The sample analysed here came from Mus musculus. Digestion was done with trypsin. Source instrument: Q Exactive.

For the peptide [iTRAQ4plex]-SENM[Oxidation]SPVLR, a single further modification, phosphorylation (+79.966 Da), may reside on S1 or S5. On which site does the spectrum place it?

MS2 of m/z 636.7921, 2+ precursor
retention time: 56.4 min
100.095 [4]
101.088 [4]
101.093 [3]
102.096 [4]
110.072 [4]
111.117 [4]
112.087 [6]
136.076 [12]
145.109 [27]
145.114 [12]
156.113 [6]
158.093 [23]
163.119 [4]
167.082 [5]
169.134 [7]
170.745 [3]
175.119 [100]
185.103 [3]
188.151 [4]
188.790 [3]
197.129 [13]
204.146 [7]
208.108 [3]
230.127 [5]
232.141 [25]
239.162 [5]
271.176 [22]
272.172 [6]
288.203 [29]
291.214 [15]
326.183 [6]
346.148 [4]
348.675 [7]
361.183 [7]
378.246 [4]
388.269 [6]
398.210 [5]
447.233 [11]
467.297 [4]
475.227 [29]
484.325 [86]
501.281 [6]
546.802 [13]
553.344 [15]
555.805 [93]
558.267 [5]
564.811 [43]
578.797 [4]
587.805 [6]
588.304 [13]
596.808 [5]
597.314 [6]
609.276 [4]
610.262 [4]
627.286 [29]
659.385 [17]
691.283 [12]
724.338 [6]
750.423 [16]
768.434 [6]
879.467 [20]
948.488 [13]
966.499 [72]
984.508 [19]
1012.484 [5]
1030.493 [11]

The modification is assigned to S5: [iTRAQ4plex]-SENM[Oxidation]S[Phospho]PVLR. The signal assigned to b1 at 232.141, b2 at 361.183 and b3 at 475.227 is compatible with S5 and not with S1.

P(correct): 0.99
Peaks accounted for: immonium R-NH3 at 112.087; whole tag at 145.109; y1-NH3 at 158.093; y1 at 175.119; a1 at 204.146; b1 at 232.141; y2-NH3 at 271.176; y2 at 288.203; b2 at 361.183; a3 at 447.233; y4-NH3 at 467.297; b3 at 475.227; y4 at 484.325; y5-H3PO4 at 553.344; b4-CH4SO at 558.267; precursor-H3PO4++ at 587.805; b5-H3PO4 at 691.283